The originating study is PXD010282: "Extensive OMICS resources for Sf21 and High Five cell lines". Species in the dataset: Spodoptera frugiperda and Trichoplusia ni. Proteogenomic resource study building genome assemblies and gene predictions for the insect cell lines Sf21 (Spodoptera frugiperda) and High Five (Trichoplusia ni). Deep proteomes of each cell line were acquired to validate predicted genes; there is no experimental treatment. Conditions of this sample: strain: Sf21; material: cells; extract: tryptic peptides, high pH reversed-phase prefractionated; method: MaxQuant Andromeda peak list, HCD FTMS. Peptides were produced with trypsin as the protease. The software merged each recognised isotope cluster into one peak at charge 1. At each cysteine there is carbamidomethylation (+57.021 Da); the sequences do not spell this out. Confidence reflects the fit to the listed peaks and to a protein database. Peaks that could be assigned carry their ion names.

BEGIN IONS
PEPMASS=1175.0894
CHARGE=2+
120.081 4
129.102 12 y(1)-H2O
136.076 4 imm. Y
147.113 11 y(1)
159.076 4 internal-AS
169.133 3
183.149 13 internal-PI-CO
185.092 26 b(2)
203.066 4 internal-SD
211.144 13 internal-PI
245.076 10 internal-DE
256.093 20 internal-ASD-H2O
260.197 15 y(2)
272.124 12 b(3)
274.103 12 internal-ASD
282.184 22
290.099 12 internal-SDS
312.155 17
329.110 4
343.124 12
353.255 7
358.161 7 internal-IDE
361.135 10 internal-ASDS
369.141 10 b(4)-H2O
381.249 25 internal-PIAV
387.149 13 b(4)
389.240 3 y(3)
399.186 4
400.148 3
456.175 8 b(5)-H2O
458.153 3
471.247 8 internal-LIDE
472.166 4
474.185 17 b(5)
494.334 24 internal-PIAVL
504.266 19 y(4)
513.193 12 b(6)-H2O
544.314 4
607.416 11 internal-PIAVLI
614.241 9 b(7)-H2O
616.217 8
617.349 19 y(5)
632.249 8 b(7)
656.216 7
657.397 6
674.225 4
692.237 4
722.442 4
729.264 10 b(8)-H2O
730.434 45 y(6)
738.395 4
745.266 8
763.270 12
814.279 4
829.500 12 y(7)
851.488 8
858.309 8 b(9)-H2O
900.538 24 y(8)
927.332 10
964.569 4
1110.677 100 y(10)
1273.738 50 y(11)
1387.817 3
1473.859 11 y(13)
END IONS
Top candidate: (ac)-AASDSGTDESLYPIAVLIDELK
Chance of being right: 99%
Chemical formula: C103H165N23O39 | Theoretical neutral mass: 2348.1635 Da | Matched intensity: 78% | Backbone bonds with an ion: 16 of 21 | Stretches of unproven order: A1-A2, G6-T7, D8-E9, S10-L11, P13-I14